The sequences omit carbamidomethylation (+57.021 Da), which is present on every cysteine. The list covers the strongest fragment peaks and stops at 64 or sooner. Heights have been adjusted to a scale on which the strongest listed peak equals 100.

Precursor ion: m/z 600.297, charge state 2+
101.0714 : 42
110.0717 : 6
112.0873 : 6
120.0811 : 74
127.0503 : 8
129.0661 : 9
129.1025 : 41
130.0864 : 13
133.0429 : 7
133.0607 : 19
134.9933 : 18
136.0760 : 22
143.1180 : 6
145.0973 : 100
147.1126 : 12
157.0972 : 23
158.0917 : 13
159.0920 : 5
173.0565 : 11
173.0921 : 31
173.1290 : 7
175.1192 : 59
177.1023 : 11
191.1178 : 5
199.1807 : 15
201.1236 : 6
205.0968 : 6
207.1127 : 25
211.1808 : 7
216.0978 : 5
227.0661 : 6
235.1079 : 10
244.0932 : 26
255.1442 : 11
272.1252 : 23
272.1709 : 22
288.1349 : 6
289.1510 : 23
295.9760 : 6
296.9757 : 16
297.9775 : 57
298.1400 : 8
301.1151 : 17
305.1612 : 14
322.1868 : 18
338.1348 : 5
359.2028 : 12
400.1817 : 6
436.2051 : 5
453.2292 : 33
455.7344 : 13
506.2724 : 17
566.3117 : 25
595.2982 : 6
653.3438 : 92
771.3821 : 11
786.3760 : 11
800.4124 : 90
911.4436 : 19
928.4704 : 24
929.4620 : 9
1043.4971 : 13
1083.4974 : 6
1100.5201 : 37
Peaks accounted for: 101.0714 Imm-Q, 112.0873 Imm-R-NH3, 120.0811 Imm-F, 129.1025 a2, 157.0972 b2, 158.0917 y1-NH3, 173.0565 internal GD, 173.1290 internal SL-CO, 175.1192 y1, 201.1236 internal SL, 207.1127 internal FS-CO, 216.0978 internal DQ-CO, 235.1079 internal FS, 244.0932 internal DQ, 272.1252 b3, 301.1151 internal GDQ, 305.1612 y2-NH3, 322.1868 y2, 400.1817 b4, 436.2051 y3-NH3, 453.2292 y3, 455.7344 y7-H2O^2, 566.3117 y4, 653.3438 y5, 800.4124 y6, 911.4436 y7-NH3, 928.4704 y7, 1043.4971 y8, 1083.4974 y9-NH3, 1100.5201 y9
Proposed peptide: VGDQFSLMFR
P(correct): 99%
PTMs: none
Chemical formula: C54H82N14O15S
Backbone bonds with an ion: 9 of 9
Species: Salmo salar
Observed mass: 1198.579 Da
Stretches of unproven order: none

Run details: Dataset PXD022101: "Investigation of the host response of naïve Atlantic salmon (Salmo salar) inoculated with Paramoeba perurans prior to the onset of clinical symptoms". Sample species: Salmo salar. Naive Atlantic salmon were challenged with the amoeba Paramoeba perurans, the cause of amoebic gill disease, and gill and serum were sampled from unchallenged controls and at 2, 3, 4, 7, 9, 11 and 14 days post-inoculation (four fish per timepoint). Label-free proteomics compared each timepoint with naive controls to characterise the early host immune response. This deposit holds serum runs only. Sample details: material: blood serum. Protease used: trypsin. Instrument: Q Exactive, HCD.